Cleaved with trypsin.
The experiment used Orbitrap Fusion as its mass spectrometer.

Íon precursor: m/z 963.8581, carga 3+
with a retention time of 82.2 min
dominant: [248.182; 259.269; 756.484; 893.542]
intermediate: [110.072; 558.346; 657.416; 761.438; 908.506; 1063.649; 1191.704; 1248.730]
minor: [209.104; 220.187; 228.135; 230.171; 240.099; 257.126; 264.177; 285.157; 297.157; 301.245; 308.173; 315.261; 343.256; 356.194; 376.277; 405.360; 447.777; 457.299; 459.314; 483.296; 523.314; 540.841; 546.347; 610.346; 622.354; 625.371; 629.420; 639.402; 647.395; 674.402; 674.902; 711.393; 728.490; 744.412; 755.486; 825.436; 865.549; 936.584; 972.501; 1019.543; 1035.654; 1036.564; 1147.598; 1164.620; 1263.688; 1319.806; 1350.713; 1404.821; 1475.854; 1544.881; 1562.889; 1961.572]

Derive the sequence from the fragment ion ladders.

Neutral precursor mass: 2888.552 Da, from m/z 963.8581 at charge 3+.

y ions: C-terminus first, starting mass water plus a proton (19.018):
y1 376.277: +357.259 = K(+229.16)
y2 523.314: +147.037 = M(+15.99)
y3 610.346: +87.032 = S
y4 711.393: +101.047 = T
y5 825.436: +114.043 = N
y6 972.501: +147.065 = F
Spacing between the final y ion and MH+: 1917.06 = a gap (residues unknown)

In the b series, reading runs from the N-terminus and begins at a proton (1.007):
b1 343.256: +342.249 = L/I with the terminal +229.16
b2 457.299: +114.043 = N
b3 558.346: +101.047 = T
b4 657.416: +99.070 = V
b5 756.484: +99.068 = V
b6 893.542: +137.058 = H
b8 1063.649: +170.107 = maybe A + V, or G + L/I; order not shown
b9 1191.704: +128.055 = Q
b10 1248.730: +57.026 = G
b? 1404.821: +156.091 = maybe R, or G + V; order not shown
b? 1475.854: +71.033 = A
b? 1562.889: +87.035 = S

From b 1562.889, y 972.501 and the neutral mass: 355.18 = a gap (residues unknown)

Combined: [+229.1629]-LNTVVH[gap 170.107]QG[gap 156.091]AS[gap 355.18]FNTSM[+15.9949]K[+229.1629]. These steps give only the mass of each gap. Mass does not tell L from I, so L stands for either.

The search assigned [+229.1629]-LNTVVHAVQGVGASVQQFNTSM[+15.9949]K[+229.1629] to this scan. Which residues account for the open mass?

AV weighs 170.106, for the gap of 170.107.
VG weighs 156.090, for the gap of 156.091.
VQQ weighs 355.186, for the gap of 355.18.
Calculated mass 2888.558 Da; observed 2888.552 Da.

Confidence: almost certain
Fragment matches:
| m/z | ion |
|---|---|
| 110.072 | immonium H |
| 209.104 | HA internal |
| 228.135 | VQ internal |
| 230.171 | tag ion |
| 257.126 | QQ internal |
| 285.157 | VQG internal |
| 308.173 | VHA internal |
| 315.261 | a1 |
| 343.256 | b1 |
| 356.194 | VQQ internal |
| 376.277 | y1 |
| 457.299 | b2 |
| 459.314 | y2-CH4SO |
| 523.314 | y2 |
| 546.347 | y3-CH4SO |
| 558.346 | b3 |
| 610.346 | y3 |
| 629.420 | a4 |
| 639.402 | b4-H2O |
| 647.395 | y4-CH4SO |
| 657.416 | b4 |
| 674.402 | b11(2+) |
| 711.393 | y4 |
| 728.490 | a5 |
| 756.484 | b5 |
| 761.438 | y5-CH4SO |
| 825.436 | y5 |
| 865.549 | a6 |
| 893.542 | b6 |
| 908.506 | y6-CH4SO |
| 972.501 | y6 |
| 1035.654 | a8 |
| 1036.564 | y7-CH4SO |
| 1063.649 | b8 |
| 1164.620 | y8-CH4SO |
| 1191.704 | b9 |
| 1248.730 | b10 |
| 1263.688 | y9-CH4SO |
| 1404.821 | b12 |
| 1475.854 | b13 |
| 1544.881 | b14-H2O |
| 1562.889 | b14 |